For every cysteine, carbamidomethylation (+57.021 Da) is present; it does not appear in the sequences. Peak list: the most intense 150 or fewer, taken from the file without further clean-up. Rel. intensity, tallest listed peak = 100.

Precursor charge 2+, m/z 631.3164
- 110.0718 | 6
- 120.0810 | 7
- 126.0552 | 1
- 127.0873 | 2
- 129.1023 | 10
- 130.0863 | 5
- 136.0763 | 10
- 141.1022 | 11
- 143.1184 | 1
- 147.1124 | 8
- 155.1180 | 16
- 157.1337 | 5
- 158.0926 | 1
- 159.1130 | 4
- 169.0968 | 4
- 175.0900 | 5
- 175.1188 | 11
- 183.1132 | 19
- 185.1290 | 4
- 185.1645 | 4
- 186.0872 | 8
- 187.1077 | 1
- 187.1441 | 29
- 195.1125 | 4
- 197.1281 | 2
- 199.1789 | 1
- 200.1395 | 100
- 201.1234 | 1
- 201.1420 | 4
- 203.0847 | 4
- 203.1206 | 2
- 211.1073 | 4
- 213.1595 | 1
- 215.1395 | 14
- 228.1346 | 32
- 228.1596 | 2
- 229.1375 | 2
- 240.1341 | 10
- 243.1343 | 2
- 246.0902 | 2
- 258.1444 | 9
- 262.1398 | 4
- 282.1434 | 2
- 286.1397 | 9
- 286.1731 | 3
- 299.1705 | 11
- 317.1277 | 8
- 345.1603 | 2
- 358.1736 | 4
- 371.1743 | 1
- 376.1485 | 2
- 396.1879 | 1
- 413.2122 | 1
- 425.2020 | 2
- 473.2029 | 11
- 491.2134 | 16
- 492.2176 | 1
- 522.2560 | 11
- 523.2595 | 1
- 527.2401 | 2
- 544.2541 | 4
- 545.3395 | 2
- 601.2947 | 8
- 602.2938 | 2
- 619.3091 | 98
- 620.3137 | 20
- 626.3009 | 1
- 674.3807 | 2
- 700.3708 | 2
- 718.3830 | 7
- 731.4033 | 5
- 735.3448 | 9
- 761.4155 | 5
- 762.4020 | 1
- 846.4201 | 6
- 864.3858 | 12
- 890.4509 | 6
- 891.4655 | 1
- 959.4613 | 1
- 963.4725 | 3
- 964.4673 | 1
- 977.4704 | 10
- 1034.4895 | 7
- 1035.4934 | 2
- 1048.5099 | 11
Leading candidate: NIANMVPPYDK 99%
Modifications: none | Molecular formula: C56H88N14O17S | Calculated monoisotopic mass: 1260.6173 Da | Matched intensity: 61% | Bonds covered: 9 of 10 | Neutral mass: 1260.618 Da | Stretches of unproven order: N1-I2
Assigned peaks:
y1-H2O 129.1023
y1-NH3 130.0863
Y immonium 136.0763
y1 147.1124
internal IA-CO 157.1337
internal AN-CO 158.0926
internal IA 185.1290
internal AN 186.0872
internal PP 195.1125
internal VP 197.1281
a2 200.1395
a2 13C 201.1420
b2-NH3 211.1073
b2 228.1346
b2 13C 229.1375
internal NM 246.0902
y2 262.1398
b3-NH3 282.1434
b3 299.1705
internal ANM 317.1277
internal NMV 345.1603
internal PPY 358.1736
internal PYD 376.1485
b4-NH3 396.1879
b4 413.2122
y3 425.2020
internal PPYD 473.2029
y4 522.2560
y4 13C 523.2595
b5 544.2541
y5-H2O 601.2947
y5-H2O 13C 602.2938
y5 619.3091
y5 13C 620.3137
b6-NH3 626.3009
y6-H2O 700.3708
y6 718.3830
y8 963.4725
y8 13C 964.4673
y9 1034.4895
y9 13C 1035.4934

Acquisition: The protein sample was treated with trypsin for digestion. Spectrometer: Q Exactive.